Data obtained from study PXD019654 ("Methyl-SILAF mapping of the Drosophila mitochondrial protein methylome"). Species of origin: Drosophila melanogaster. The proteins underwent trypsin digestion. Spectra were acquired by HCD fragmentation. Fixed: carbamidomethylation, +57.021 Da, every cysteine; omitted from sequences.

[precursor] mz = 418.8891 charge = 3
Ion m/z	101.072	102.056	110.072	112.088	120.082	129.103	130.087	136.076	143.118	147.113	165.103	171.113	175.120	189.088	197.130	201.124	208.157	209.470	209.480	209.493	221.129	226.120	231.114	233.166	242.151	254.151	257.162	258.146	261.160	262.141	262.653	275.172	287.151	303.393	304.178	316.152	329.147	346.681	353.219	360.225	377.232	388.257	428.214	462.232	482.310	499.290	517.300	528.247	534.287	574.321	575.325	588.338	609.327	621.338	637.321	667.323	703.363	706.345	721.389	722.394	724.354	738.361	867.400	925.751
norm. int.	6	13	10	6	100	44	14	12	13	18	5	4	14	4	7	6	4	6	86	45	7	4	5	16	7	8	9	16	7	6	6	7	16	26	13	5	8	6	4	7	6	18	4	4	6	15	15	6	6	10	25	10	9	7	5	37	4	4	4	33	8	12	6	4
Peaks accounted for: 147.113 (y1), 275.172 (y2), 388.257 (y3), 517.300 (y4), 588.338 (y5), 703.363 (y6), 304.178 (b2), 667.323 (b5), 738.361 (b6), 867.400 (b7), 129.103 (y1-H2O), 130.087 (y1-NH3), 257.162 (y2-H2O), 258.146 (y2-NH3), 499.290 (y4-H2O), 287.151 (b2-NH3), 534.287 (b4-H2O), 101.072 (immonium Q), 102.056 (immonium E), 112.088 (immonium R-NH3), 120.082 (immonium F)
Proposed peptides: {"FRFTDAELQK": "99%"}
Precursor error: +4.0 ppm
Matched intensity: 45%
Backbone bonds with an ion: 7 of 9
Protein: Transcription termination factor, mitochondrial (mTTF, Q9V3F3)
Residues: 83-92
Observed mass: 1253.645 Da